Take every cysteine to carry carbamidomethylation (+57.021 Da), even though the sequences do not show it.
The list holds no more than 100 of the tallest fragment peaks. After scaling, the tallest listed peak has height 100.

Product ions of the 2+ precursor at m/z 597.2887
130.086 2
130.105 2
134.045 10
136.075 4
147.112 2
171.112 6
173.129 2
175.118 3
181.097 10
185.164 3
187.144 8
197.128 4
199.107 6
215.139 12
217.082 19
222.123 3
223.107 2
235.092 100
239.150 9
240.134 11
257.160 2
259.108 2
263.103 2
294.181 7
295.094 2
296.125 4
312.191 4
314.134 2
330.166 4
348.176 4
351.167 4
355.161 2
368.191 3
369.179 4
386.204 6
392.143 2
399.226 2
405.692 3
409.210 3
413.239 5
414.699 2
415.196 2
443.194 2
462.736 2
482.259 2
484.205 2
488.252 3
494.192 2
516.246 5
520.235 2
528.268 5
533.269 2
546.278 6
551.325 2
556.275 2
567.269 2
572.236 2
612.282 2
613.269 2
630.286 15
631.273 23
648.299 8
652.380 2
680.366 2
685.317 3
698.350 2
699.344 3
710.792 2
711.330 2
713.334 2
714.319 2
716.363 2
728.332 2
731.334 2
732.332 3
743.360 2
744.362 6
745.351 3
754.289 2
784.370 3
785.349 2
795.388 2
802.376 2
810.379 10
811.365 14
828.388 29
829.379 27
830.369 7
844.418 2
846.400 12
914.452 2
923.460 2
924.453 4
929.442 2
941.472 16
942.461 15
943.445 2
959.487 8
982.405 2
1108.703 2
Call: QKEFDPTITD
How sure: 99%
Alternatives: none close
Modifications: none
Error: +1.4 ppm
Backbone bonds with an ion: 8 of 9
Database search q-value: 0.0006
Organism: Mus musculus
Measured neutral mass: 1192.563 Da
Cleavage: one end was not made by the enzyme
Order not fixed by the main ion series: Q1-K2
Annotation:
134.05	y1
171.11	internal PT-28
181.10	internal PT-18
187.14	internal TI-28
197.13	internal TI-18
199.11	internal PT
215.14	internal TI
217.08	y2-18
235.09	y2
239.15	b2-18
240.13	b2-17
257.16	b2
263.10	internal FD
294.18	internal PTI-18
296.13	internal DPT-18
312.19	internal PTI
314.13	internal DPT
330.17	y3-18
348.18	y3
368.19	b3-18
369.18	b3-17
386.20	b3
392.14	internal EFD
413.24	internal PTIT
414.70	b7-18(2+)
415.20	b7-18(2+) M+1
516.25	b4-17
528.27	y5-18
533.27	b4
546.28	y5
630.29	b5-18
631.27	b5-17
648.30	b5
745.35	b6
828.39	b7-18
829.38	b7-17
846.40	b7
941.47	b8-18
942.46	b8-17
959.49	b8

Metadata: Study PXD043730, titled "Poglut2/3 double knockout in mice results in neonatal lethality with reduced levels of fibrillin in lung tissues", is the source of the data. In terms of species, the sample is from Mus musculus. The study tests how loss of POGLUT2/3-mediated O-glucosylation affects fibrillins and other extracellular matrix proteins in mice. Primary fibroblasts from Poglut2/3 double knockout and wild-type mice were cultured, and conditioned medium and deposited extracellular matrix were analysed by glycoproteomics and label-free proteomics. The enzyme used for digestion was trypsin. MS instrument: Q Exactive | fragmentation: HCD.